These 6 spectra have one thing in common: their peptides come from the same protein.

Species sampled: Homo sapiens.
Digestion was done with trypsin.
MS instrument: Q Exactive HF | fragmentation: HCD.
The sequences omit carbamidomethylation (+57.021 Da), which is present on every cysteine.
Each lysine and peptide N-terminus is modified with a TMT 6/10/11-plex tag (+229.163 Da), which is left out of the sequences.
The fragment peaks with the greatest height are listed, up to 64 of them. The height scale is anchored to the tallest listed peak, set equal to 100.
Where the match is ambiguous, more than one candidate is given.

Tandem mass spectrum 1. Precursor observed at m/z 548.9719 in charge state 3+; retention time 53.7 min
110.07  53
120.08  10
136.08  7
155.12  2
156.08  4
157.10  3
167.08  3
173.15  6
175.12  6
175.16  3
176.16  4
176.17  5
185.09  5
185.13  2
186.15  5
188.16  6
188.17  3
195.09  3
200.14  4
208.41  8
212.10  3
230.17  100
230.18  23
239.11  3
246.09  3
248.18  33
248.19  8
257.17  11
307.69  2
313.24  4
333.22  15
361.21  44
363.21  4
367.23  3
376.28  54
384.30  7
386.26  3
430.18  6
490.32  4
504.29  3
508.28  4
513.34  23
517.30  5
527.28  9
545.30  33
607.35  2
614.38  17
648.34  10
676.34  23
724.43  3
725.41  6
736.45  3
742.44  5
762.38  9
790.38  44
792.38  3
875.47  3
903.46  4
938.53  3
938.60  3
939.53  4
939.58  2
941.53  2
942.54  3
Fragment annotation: 110.07 (Imm-H), 157.10 (int(PS-CO)), 167.08 (int(PS-H2O)), 185.09 (int(PS)), 230.17 (cleaved tag), 239.11 (int(TH)), 246.09 (int(MN)), 257.17 (y(2) 2+), 307.69 (y(3) 2+), 333.22 (a(1)), 361.21 (b(1)), 363.21 (y(4)-NH3 2+), 376.28 (y(1)), 430.18 (int(PSMN)), 513.34 (y(2)), 517.30 (a(3)), 527.28 (b(3)-H2O), 545.30 (b(3)), 614.38 (y(3)), 648.34 (a(4)), 676.34 (b(4)), 724.43 (y(4)-H2O), 725.41 (y(4)-NH3), 742.44 (y(4)), 762.38 (a(5)), 790.38 (b(5)), 875.47 (a(6)), 903.46 (b(6))
Proposed sequence: MPSMNIQTHK (confidence 0.99)

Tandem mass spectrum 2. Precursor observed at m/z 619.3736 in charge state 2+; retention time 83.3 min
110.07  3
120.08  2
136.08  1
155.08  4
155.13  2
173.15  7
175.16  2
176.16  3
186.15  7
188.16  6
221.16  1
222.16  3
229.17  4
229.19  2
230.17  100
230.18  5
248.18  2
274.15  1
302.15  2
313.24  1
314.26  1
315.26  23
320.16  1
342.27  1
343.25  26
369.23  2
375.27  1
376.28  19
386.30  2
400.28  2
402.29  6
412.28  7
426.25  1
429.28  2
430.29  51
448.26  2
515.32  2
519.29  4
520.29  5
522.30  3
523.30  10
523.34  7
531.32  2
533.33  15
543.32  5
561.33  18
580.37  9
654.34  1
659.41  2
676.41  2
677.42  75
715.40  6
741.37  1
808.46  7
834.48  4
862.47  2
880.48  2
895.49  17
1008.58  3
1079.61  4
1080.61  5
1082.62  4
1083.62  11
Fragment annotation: 120.08 (Imm-F), 155.08 (int(PG)), 230.17 (cleaved tag), 302.15 (int(PGF)), 315.26 (a(1)), 343.25 (b(1)), 376.28 (y(1)), 402.29 (a(2)), 412.28 (b(2)-H2O), 430.29 (b(2)), 523.34 (y(2)), 533.33 (a(3)), 543.32 (b(3)-H2O), 561.33 (b(3)), 580.37 (y(3)), 659.41 (y(4)-H2O), 677.42 (y(4)), 715.40 (b(5)), 808.46 (y(5)), 834.48 (a(6)), 862.47 (b(6)), 895.49 (y(6))
Proposed sequence: ISMPGFK (confidence 0.99)

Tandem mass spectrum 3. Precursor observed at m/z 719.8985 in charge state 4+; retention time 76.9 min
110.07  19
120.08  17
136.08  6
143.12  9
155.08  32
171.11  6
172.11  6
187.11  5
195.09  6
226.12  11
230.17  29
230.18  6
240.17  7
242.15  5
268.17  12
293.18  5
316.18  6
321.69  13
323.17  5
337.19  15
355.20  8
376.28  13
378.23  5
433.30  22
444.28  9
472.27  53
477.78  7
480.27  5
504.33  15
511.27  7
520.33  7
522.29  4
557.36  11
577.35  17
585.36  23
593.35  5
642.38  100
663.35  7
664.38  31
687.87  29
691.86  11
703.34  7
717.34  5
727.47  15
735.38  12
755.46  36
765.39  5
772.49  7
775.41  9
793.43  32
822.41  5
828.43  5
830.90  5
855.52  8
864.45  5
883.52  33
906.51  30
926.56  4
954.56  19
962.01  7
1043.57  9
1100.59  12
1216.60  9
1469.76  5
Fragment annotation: 110.07 (Imm-H), 143.12 (int(IG-CO)), 155.08 (int(PG)), 171.11 (int(IG)), 187.11 (int(SV)), 195.09 (int(GH)), 226.12 (int(PQ)), 230.17 (cleaved tag), 242.15 (int(QI)), 268.17 (int(PGL)), 355.20 (int(PGLS)), 376.28 (y(1)), 433.30 (y(2)), 444.28 (a(3)), 472.27 (b(3)), 520.33 (y(3)), 522.29 (y(8) 2+), 557.36 (a(4)), 577.35 (y(4)), 585.36 (b(4)), 642.38 (b(5)), 663.35 (y(11) 2+), 664.38 (y(5)), 691.86 (y(12) 2+), 727.47 (a(6)), 735.38 (y(13) 2+), 755.46 (b(6)), 775.41 (y(6)-H2O), 793.43 (y(6)), 828.43 (y(15) 2+), 855.52 (a(7)), 883.52 (b(7)), 906.51 (y(7)), 926.56 (a(8)), 954.56 (b(8)), 962.01 (y(18) 2+), 1043.57 (y(8)), 1100.59 (y(9)), 1469.76 (y(13))
Proposed sequence: GGQIGLQAPGLSVSGPQGHLESGSGK (confidence 0.99)

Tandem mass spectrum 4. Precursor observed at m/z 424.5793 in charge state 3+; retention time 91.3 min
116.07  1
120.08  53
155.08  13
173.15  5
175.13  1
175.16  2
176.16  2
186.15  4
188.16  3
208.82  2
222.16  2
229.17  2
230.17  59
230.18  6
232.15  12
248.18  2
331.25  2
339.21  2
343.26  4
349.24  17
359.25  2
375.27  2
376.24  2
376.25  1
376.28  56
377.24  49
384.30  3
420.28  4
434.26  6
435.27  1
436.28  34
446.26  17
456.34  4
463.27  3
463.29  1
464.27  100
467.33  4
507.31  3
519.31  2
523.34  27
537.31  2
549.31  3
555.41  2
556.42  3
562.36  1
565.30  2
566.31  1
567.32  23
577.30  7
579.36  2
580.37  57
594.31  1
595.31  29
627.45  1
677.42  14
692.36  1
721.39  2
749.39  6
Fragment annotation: 120.08 (Imm-F), 155.08 (int(PG)), 230.17 (cleaved tag), 339.21 (y(4) 2+), 349.24 (a(1)), 359.25 (y(1)-NH3), 376.28 (y(1)), 377.24 (b(1)), 436.28 (a(2)), 446.26 (b(2)-H2O), 464.27 (b(2)), 523.34 (y(2)), 562.36 (y(3)-H2O), 567.32 (a(3)), 577.30 (b(3)-H2O), 580.37 (y(3)), 595.31 (b(3)), 677.42 (y(4)), 692.36 (b(4)), 721.39 (a(5)), 749.39 (b(5))
Proposed sequence: FSMPGFK (confidence 0.99)

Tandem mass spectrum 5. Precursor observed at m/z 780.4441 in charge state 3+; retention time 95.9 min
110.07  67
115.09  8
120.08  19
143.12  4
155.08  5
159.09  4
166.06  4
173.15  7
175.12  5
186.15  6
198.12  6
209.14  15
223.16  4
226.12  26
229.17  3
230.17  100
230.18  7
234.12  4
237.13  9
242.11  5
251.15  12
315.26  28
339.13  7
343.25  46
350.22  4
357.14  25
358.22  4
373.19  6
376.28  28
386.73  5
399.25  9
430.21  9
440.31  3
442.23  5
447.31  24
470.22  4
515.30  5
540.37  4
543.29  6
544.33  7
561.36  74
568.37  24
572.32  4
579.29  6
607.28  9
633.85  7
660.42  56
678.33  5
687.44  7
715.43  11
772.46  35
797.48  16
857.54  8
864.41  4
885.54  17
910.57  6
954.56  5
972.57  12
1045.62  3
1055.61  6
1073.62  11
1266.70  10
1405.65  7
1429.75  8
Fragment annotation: 110.07 (Imm-H), 120.08 (Imm-F), 155.08 (int(PG)), 198.12 (int(PQ-CO)), 209.14 (int(HV-CO)), 223.16 (int(LH-CO)), 226.12 (int(PQ)), 230.17 (cleaved tag), 237.13 (int(HV)), 242.11 (int(PGS)), 251.15 (int(LH)), 315.26 (a(1)), 343.25 (b(1)), 350.22 (int(LHV)), 357.14 (int(PGSD)), 373.19 (int(PQF)), 376.28 (y(1)), 399.25 (y(5) 2+), 430.21 (int(PQFG)), 440.31 (b(2)), 447.31 (y(2)), 470.22 (int(PGSDL)), 540.37 (a(3)), 543.29 (int(PQFGI)), 544.33 (y(3)-NH3), 561.36 (y(3)), 568.37 (b(3)), 607.28 (int(PGSDLH)), 633.85 (y(10) 2+), 660.42 (y(4)), 687.44 (a(4)), 715.43 (b(4)), 772.46 (b(5)), 797.48 (y(5)), 857.54 (a(6)), 885.54 (b(6)), 910.57 (y(6)), 954.56 (b(7)-H2O), 972.57 (b(7)), 1045.62 (a(8)), 1055.61 (b(8)-H2O), 1073.62 (b(8)), 1266.70 (y(10)), 1429.75 (b(12))
Proposed sequence: LPQFGISTPGSDLHVNAK (confidence 0.99)

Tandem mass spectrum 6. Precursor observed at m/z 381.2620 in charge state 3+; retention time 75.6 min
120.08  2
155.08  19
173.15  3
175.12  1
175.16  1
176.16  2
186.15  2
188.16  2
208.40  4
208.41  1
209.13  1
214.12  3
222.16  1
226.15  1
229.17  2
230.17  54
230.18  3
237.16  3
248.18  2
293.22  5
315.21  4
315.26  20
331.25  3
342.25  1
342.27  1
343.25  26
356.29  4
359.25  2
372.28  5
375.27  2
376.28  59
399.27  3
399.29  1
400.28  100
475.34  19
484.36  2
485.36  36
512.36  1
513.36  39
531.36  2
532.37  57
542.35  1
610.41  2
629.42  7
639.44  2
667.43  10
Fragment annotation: 155.08 (int(PG)), 230.17 (cleaved tag), 315.21 (y(4) 2+), 315.26 (a(1)), 343.25 (b(1)), 359.25 (y(1)-NH3), 372.28 (a(2)), 376.28 (y(1)), 400.28 (b(2)), 475.34 (y(2)), 485.36 (a(3)), 513.36 (b(3)), 532.37 (y(3)), 610.41 (b(4)), 629.42 (y(4)), 639.44 (a(5)), 667.43 (b(5))
Proposed sequence: IGIPGVK (confidence 0.99)

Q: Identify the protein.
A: Neuroblast differentiation-associated protein AHNAK (AHNAK, Q09666).